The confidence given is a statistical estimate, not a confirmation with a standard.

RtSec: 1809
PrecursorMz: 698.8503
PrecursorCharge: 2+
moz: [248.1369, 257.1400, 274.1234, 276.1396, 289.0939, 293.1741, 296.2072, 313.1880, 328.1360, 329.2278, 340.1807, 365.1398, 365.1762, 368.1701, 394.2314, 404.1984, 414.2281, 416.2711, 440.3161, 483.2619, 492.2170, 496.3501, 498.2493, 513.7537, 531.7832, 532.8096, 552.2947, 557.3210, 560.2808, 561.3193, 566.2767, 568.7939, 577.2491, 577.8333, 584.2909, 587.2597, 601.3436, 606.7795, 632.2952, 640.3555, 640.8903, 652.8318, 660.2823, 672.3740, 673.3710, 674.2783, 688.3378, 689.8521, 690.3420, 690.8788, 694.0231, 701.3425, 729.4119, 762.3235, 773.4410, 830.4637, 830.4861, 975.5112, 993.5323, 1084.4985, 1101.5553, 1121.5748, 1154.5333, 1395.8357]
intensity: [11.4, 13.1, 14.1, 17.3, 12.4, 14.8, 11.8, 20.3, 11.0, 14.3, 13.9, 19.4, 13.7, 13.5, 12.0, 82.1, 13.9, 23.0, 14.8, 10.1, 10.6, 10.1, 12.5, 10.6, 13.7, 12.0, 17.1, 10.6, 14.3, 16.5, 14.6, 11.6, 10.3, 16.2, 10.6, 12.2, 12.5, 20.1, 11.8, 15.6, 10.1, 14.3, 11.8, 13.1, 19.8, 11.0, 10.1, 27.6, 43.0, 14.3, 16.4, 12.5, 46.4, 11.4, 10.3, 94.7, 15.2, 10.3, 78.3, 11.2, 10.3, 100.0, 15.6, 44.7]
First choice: (+57.02)-FAQYTGANAIAGR
ID confidence: medium, 75%
Competing matches: -
Interpreted peaks: {"416.2711": "y4", "601.3436": "y6", "672.3740": "y7", "729.4119": "y8", "830.4637": "y9", "993.5323": "y10", "1121.5748": "y11", "276.1396": "b2", "404.1984": "b3", "975.5112": "y10-H2O", "552.2947": "y11-H2O^2", "248.1369": "a2", "689.8521": "precursor-H2O^2", "690.3420": "precursor-NH3^2"}

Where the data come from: Organism(s): Arabidopsis thaliana. Sample details: material: seedlings; time: 10 days; extract: anti-GFP immunoprecipitation. Proteolysis: trypsin. Fragmentation by CID; spectra measured on timsTOF Pro.